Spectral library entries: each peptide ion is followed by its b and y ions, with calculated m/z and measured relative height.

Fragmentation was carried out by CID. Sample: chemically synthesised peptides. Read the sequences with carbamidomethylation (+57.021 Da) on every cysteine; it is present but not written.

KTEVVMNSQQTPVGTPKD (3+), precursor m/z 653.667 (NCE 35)
259.134/2.0% y5++;
262.140/6.0% y2;
344.689/2.0% b6++;
357.195/14.0% y7++;
359.193/51.0% y3;
407.719/6.0% y8++;
445.226/5.0% b8++;
458.261/7.0% b4;
460.240/6.0% y4;
471.748/3.0% y9++;
509.255/9.0% b9++;
517.262/18.0% y5;
535.777/3.0% y10++;
557.329/19.0% b5;
573.285/21.0% b10++;
579.293/7.0% y11++;
616.330/8.0% y6;
623.808/40.0% b11++;
636.315/34.0% y12++;
672.335/4.0% b12++;
688.370/8.0% b6;
701.835/6.0% y13++;
713.383/59.0% y7;
721.869/25.0% b13++;
750.380/7.0% b14++;
751.369/7.0% y14++;
800.904/100.0% y15++;
802.413/26.0% b7;
814.430/17.0% y8;
849.430/5.0% b16++;
865.425/2.0% y16++;
889.445/4.0% b8;
913.477/4.0% b17++;
915.949/4.0% y17++;
942.489/10.0% y9;
1017.503/7.0% b9;
1145.562/3.0% b10;
1246.610/5.0% b11

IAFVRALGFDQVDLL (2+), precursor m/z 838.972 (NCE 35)
245.186/1.0% y2;
332.197/2.0% b3;
360.213/3.0% y3;
431.265/1.0% b4;
459.281/3.0% y4;
587.366/18.0% b5;
609.835/11.0% b11++;
658.404/12.0% b6;
659.369/19.0% b12++;
673.377/2.0% y12++;
702.367/15.0% y6;
716.883/100.0% b13++;
746.912/11.0% y13++;
771.488/80.0% b7;
773.425/89.0% b14++;
828.509/14.0% b8;
849.435/3.0% y7;
906.457/30.0% y8;
975.577/57.0% b9;
1019.541/7.0% y9;
1090.578/22.0% y10;
1218.663/14.0% b11;
1246.679/6.0% y11;
1317.731/26.0% b12;
1345.747/3.0% y12;
1432.758/13.0% b13

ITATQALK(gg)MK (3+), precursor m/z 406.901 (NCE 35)
147.113/5.0% y1;
215.139/23.0% b2;
260.649/5.0% y3++;
278.153/30.0% y2;
286.176/2.0% b3;
317.191/20.0% y4++;
352.710/12.0% y5++;
416.739/3.0% y6++;
467.263/10.0% y7++;
471.274/10.0% b8++;
502.781/100.0% y8++;
515.282/11.0% b5;
520.291/67.0% y3;
536.795/3.0% b9++;
553.305/80.0% y9++;
586.320/39.0% b6;
633.375/17.0% y4;
699.404/4.0% b7;
704.412/11.0% y5;
832.471/1.0% y6

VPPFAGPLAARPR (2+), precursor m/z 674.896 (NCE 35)
272.172/5.0% y2;
342.219/4.0% y6++;
419.256/2.0% y8++;
428.273/2.0% y3;
441.250/2.0% b4;
454.775/5.0% y9++;
499.310/4.0% y4;
512.287/8.0% b5;
528.309/6.0% y10++;
539.314/2.0% b11++;
569.308/6.0% b6;
570.347/5.0% y5;
576.835/32.0% y11++;
587.840/4.0% b12++;
625.362/100.0% y12++;
666.361/46.0% b7;
779.445/3.0% b8;
780.484/8.0% y7;
837.505/13.0% y8;
850.482/4.0% b9;
908.542/6.0% y9;
921.519/1.0% b10;
1055.611/5.0% y10;
1077.620/7.0% b11;
1152.664/22.0% y11;
1174.673/4.0% b12

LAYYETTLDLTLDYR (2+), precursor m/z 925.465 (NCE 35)
338.182/23.0% y2;
348.192/5.0% b3;
453.209/21.0% y3;
511.255/5.0% b4;
555.295/2.0% y9++;
566.293/24.0% y4;
640.298/9.0% b5;
667.341/50.0% y5;
670.341/2.0% y11++;
741.345/9.0% b6;
751.872/8.0% y12++;
780.425/28.0% y6;
833.404/18.0% y13++;
842.393/10.0% b7;
868.923/5.0% y14++;
895.452/100.0% y7;
955.477/18.0% b8;
1008.536/54.0% y8;
1070.504/19.0% b9;
1109.584/42.0% y9;
1183.588/22.0% b10;
1210.631/46.0% y10;
1284.636/13.0% b11;
1339.674/26.0% y11;
1397.720/7.0% b12;
1502.737/14.0% y12;
1512.747/10.0% b13;
1665.801/3.0% y13;
1675.810/6.0% b14

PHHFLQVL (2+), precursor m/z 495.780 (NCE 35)
231.170/7.0% y2;
235.119/3.0% b2;
359.229/4.0% y3;
372.178/7.0% b3;
380.698/39.0% b6++;
430.232/100.0% b7++;
472.313/4.0% y4;
519.246/4.0% b4;
619.381/1.0% y5;
632.330/10.0% b5;
756.440/2.0% y6;
760.389/18.0% b6;
859.457/3.0% b7

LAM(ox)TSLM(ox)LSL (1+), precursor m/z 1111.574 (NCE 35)
433.212/2.0% b4;
479.253/4.0% y4;
520.244/3.0% b5;
592.337/6.0% y5;
633.328/8.0% b6;
679.370/4.0% y6;
780.417/32.0% y7;
893.447/65.0% b8;
927.453/11.0% y8;
980.479/89.0% b9;
998.490/100.0% y9

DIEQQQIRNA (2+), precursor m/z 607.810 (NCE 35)
204.098/9.0% y2;
229.118/7.0% b2;
358.161/8.0% b3;
360.199/100.0% y3;
429.233/3.0% y7++;
473.283/36.0% y4;
486.219/10.0% b4;
493.754/33.0% y8++;
506.265/14.0% b8++;
550.296/3.0% y9++;
563.286/37.0% b9++;
601.342/15.0% y5;
614.278/4.0% b5;
729.400/15.0% y6;
742.337/24.0% b6;
855.421/66.0% b7;
857.459/15.0% y7;
986.501/9.0% y8;
1011.522/36.0% b8

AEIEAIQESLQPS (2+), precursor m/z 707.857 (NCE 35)
203.103/9.0% y2;
314.171/5.0% b3;
331.161/4.0% y3;
443.214/4.0% b4;
444.245/4.0% y4;
514.251/15.0% b5;
531.277/11.0% y5;
627.335/100.0% b6;
660.320/17.0% y6;
755.393/14.0% b7;
788.378/99.0% y7;
884.436/24.0% b8;
901.463/26.0% y8;
971.468/8.0% b9;
972.500/8.0% y9;
1084.552/8.0% b10;
1101.542/7.0% y10;
1212.611/60.0% b11;
1214.626/16.0% y11

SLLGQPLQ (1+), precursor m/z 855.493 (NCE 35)
260.160/2.0% y2;
314.207/3.0% b3;
357.213/100.0% y3;
371.229/2.0% b4;
485.272/5.0% y4;
499.287/21.0% b5;
542.293/13.0% y5;
596.340/7.0% b6;
655.377/29.0% y6;
709.424/53.0% b7

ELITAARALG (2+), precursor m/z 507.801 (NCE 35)
189.123/6.0% y2;
243.134/11.0% b2;
244.153/2.0% y5++;
260.160/10.0% y3;
330.195/2.0% y7++;
356.218/9.0% b3;
386.737/6.0% y8++;
413.743/22.0% b8++;
416.262/12.0% y4;
443.279/2.0% y9++;
457.266/17.0% b4;
470.285/100.0% b9++;
487.299/31.0% y5;
528.303/7.0% b5;
558.336/19.0% y6;
599.340/3.0% b6;
659.383/39.0% y7;
755.441/12.0% b7;
772.468/15.0% y8;
826.478/27.0% b8